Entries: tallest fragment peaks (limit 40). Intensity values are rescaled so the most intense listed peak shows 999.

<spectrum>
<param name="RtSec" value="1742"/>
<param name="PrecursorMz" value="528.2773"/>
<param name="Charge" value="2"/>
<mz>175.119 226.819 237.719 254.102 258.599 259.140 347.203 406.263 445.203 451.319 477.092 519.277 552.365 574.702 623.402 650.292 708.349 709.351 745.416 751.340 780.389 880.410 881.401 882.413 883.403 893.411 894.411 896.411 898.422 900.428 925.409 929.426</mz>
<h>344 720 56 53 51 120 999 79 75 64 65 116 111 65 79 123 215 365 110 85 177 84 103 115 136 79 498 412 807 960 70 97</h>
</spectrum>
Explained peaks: 347.203 = y3, 709.351 = b4, 175.119 = y1, 780.389 = b5, 650.292 = y6, 259.140 = y2-17, 519.277 = parent-18^2, 406.263 = b1, 445.203 = y4-17
Candidate sequences:
* (+304.21)-TMGDATR (85%)
Modifications: a TMTpro tag on the N-terminus; Molecular formula: C36[13C]7H75N11[15N]2O15S; Theoretical neutral mass: 1054.5402 Da; Error: -0.1 ppm; Matched intensity: 32%; Bonds covered: 4 of 6; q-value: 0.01; Observed mass: 1054.540 Da; Order not shown by the fragments: M2-D4

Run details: Cleaved with trypsin. Instrument used: Orbitrap Fusion Lumos.